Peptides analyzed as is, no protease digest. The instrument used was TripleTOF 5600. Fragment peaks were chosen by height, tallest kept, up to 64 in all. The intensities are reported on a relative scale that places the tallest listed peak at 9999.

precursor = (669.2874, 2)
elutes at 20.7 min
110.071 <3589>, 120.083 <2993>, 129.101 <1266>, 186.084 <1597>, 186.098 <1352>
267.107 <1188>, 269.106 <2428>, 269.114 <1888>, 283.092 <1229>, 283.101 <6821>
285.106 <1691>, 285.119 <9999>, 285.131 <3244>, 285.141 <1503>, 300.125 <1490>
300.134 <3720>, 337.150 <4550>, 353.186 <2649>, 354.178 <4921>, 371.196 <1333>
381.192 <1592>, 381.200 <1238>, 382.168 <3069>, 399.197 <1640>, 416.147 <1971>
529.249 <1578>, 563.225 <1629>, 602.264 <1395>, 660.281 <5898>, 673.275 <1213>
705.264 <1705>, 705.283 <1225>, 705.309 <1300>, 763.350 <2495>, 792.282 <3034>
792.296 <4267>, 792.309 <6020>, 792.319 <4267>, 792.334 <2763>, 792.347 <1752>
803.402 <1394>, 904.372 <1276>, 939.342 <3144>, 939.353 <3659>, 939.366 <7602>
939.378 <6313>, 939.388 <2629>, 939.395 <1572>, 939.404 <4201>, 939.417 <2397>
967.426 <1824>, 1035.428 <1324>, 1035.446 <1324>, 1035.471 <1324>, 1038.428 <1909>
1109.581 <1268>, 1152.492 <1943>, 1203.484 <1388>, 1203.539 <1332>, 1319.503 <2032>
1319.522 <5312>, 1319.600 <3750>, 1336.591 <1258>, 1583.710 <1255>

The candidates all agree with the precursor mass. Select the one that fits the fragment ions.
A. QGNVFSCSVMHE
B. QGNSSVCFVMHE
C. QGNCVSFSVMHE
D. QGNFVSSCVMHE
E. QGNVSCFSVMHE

Choice A (QGNVFSCSVMHE).

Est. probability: 0.99
Ion assignments: 110.07: imm H, 120.08: imm F, 186.08: b2, 267.11: y2-H2O, 283.10: b3-NH3, 285.12: y2, 300.13: b3, 371.20: a4, 381.19: b4-H2O, 382.17: b4-NH3, 399.20: b4, 416.15: y3, 529.25: b5-NH3, 602.26: y5, 660.28: prec-H2O++, 705.26: y6, 792.30: y7, 904.37: b9-H2O, 939.37: y8, 1035.45: b10-H2O, 1038.43: y9, 1152.49: y10